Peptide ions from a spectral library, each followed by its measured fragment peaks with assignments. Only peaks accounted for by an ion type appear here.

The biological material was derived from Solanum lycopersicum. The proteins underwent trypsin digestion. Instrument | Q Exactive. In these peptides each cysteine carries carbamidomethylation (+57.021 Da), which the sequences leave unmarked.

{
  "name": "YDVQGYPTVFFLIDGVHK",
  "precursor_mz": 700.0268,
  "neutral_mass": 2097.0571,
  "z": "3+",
  "mass_to_charge": [110.071, 120.081, 129.102, 130.086, 136.076, 147.112, 228.135, 251.103, 266.161, 279.098, 284.171, 440.261, 555.290, 668.372, 726.318, 781.461, 928.523, 1075.600, 1372.766],
  "rel": [11, 100, 12, 8, 74, 13, 13, 10, 14, 48, 14, 12, 16, 15, 14, 17, 32, 18, 14],
  "annotation": ["imm H", "imm F", "y(1)-H2O", "y(1)-NH3", "imm Y", "y(1)", "int. VQ", "a(2)", "y(2)-H2O", "b(2)", "y(2)", "y(4)", "y(5)", "y(6)", "b(6)", "y(7)", "y(8)", "y(9)", "y(12)"]
}
Posterior probability: 99%

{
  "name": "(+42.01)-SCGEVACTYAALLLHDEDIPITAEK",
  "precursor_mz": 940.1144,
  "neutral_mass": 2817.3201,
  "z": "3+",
  "mass_to_charge": [129.102, 133.043, 147.113, 218.059, 258.144, 272.070, 276.157, 286.141, 290.081, 312.194, 319.108, 347.102, 347.194, 446.173, 448.241, 458.134, 476.145, 575.214, 658.377, 771.465, 956.497, 1087.047, 1122.561, 1123.064, 1130.562, 1172.102, 1172.599, 1267.624, 1380.717, 1493.792, 1677.890, 1748.938],
  "rel": [12, 32, 6, 14, 6, 57, 8, 7, 19, 6, 8, 100, 15, 7, 31, 16, 54, 19, 66, 16, 6, 19, 28, 56, 17, 14, 24, 39, 23, 14, 5, 6],
  "annotation": ["y(1)-H2O", "imm C(cam)", "y(1)", "int. CG", "y(2)-H2O", "b(2)-H2O", "y(2)", "int. GEV", "b(2)", "int. PIT", "a(3)", "b(3)", "y(3)", "int. CGEV", "y(4)", "b(4)-H2O", "b(4)", "b(5)", "y(6)", "y(7)", "y(17)^2", "y(19)^2", "y(20)^2", "y(20)^2 isotope", "y(10)", "y(21)^2", "y(21)^2 isotope", "y(11)", "y(12)", "y(13)", "y(15)", "y(16)"]
}
Posterior probability: 99%

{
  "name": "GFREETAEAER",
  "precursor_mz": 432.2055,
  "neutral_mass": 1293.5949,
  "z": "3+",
  "mass_to_charge": [120.081, 155.082, 158.092, 173.092, 175.119, 177.102, 183.076, 201.087, 286.150, 287.139, 304.163, 358.174, 361.198, 375.199, 462.247, 486.231, 487.226, 490.240, 504.243, 575.280, 591.288, 619.283, 676.327, 692.338, 702.323, 720.328, 763.378, 791.369],
  "rel": [67, 22, 11, 26, 100, 23, 8, 24, 6, 6, 20, 6, 19, 72, 10, 35, 6, 9, 86, 51, 25, 50, 24, 19, 23, 10, 24, 9],
  "annotation": ["imm F", "int. TA-H2O", "y(1)-NH3", "int. TA", "y(1)", "a(2)", "int. AE-H2O", "int. AE", "y(2)-H2O", "y(2)-NH3", "y(2)", "y(3)-NH3", "b(3)", "y(3)", "a(4)", "y(4)-H2O", "b(9)-H2O^2", "b(4)", "y(4)", "y(5)", "a(5)", "b(5)", "y(6)", "a(6)", "b(6)-H2O", "b(6)", "a(7)", "b(7)"]
}
Posterior probability: 99%

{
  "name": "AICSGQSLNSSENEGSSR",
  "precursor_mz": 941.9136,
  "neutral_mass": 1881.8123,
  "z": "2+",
  "mass_to_charge": [133.043, 157.134, 345.159, 406.206, 433.150, 535.250, 649.291, 865.364, 952.404, 1066.444, 1179.525, 1266.552, 1434.602, 1451.628, 1538.673],
  "rel": [68, 41, 47, 34, 10, 10, 37, 54, 65, 100, 53, 91, 11, 58, 51],
  "annotation": ["imm C(cam)", "a(2)", "b(3)", "y(4)", "int. CSGQ", "y(5)", "y(6)", "y(8)", "y(9)", "y(10)", "y(11)", "y(12)", "y(14)-NH3", "y(14)", "y(15)"]
}
Posterior probability: 99%